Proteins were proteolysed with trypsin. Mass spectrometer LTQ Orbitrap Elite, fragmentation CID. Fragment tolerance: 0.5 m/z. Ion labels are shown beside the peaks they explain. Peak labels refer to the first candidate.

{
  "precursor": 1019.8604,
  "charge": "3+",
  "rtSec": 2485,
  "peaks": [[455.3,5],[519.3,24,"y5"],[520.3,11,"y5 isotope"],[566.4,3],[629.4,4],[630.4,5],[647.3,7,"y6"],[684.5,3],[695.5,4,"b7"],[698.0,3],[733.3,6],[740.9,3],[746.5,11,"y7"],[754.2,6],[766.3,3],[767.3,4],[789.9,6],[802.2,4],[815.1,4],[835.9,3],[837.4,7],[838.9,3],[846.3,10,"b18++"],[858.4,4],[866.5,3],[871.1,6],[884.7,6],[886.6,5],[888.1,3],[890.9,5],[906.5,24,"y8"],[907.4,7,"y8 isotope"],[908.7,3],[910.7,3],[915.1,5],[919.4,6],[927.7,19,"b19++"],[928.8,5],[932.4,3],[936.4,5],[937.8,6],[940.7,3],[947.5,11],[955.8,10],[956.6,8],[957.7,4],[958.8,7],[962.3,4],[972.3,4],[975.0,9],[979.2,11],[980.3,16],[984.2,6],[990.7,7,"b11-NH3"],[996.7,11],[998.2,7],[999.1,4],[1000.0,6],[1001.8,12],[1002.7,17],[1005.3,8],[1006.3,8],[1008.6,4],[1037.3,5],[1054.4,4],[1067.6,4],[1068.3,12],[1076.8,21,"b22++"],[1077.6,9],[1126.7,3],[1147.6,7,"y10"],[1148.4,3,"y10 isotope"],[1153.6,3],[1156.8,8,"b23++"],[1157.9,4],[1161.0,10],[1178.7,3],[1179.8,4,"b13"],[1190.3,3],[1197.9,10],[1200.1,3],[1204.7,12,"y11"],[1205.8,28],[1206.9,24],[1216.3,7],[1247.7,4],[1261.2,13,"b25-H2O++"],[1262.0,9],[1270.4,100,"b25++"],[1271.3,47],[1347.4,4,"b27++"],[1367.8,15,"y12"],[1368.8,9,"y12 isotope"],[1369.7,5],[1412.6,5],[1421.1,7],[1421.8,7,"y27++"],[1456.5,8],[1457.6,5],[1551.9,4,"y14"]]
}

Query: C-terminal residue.
K (lysine).

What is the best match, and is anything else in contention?
* GGTRIPIAGIAGDQQAALYGQLC[Carbamidomethyl]VQPGM[Oxidation]AK (near certain)

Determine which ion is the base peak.
The peak at m/z 1270.4 comes from b25++, that is, the first 25 residues (GGTRIPIAGIAGDQQAALYGQLCVQ), charge 2+.